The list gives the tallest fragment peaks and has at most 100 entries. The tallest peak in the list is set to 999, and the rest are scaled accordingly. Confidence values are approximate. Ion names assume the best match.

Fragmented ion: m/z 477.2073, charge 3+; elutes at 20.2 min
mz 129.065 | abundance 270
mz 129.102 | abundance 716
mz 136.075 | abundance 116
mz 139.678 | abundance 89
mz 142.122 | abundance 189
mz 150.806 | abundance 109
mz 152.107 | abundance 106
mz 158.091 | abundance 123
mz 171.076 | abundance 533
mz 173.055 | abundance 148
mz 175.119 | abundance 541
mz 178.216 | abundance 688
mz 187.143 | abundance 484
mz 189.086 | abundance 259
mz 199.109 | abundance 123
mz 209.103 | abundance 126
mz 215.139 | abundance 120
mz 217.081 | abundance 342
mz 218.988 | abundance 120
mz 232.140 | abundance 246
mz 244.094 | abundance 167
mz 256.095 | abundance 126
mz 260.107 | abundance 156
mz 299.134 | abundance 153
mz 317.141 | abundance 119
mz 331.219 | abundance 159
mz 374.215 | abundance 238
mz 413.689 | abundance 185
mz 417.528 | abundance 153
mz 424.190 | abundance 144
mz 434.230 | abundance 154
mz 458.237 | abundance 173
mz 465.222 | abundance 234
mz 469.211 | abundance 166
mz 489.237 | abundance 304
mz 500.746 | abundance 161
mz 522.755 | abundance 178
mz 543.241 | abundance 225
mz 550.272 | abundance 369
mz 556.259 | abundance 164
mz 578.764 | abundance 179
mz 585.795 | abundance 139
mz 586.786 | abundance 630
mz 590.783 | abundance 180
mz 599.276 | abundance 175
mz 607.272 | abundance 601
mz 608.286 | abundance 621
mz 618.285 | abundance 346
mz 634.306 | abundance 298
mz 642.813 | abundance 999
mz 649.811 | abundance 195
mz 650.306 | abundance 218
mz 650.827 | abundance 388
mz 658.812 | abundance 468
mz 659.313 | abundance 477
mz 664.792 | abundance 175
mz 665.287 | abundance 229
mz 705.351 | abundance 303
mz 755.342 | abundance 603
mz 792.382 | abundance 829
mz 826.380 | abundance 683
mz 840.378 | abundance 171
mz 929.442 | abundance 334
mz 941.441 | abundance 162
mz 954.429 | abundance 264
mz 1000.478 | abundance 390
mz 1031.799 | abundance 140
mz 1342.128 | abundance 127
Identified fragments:
826.380: y7
755.342: y6
607.272: y11++
175.119: y1
618.285: y5
217.081: b2
489.237: y4
954.429: y8
189.086: a2
374.215: y3
543.241: y9++
413.689: y7++
578.764: y10++
664.792: y12++
244.094: int DGA
469.211: y8-NH3++
260.107: int GAM
256.095: b3-H2O
158.091: y1-NH3
Best hit: TDGAMQAHEDAQR
Certainty: 99%
Next best: -
Chemical formula: C55H88N20O23S; Calculated mass: 1428.6052 Da; Precursor error: -3.6 ppm; Share of listed intensity explained: 29%; Bonds covered: 11 of 12; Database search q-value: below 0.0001; Precursor neutral mass: 1428.600 Da
Likely co-fragmented peptide: LTSQAHSSNTVER, 3+, precursor 477.24. Ions: b2 215.139, y6 705.351, y7 792.382, y8 929.442, y9 1000.478

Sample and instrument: Biological source: Homo sapiens. Experimental condition: material: retinal pigment epithelium, organelle-enriched fraction; clinical group: no AMD (Minnesota Grading System stage 1). Proteolysis was carried out with trypsin. MS/MS acquired on Orbitrap Fusion Lumos.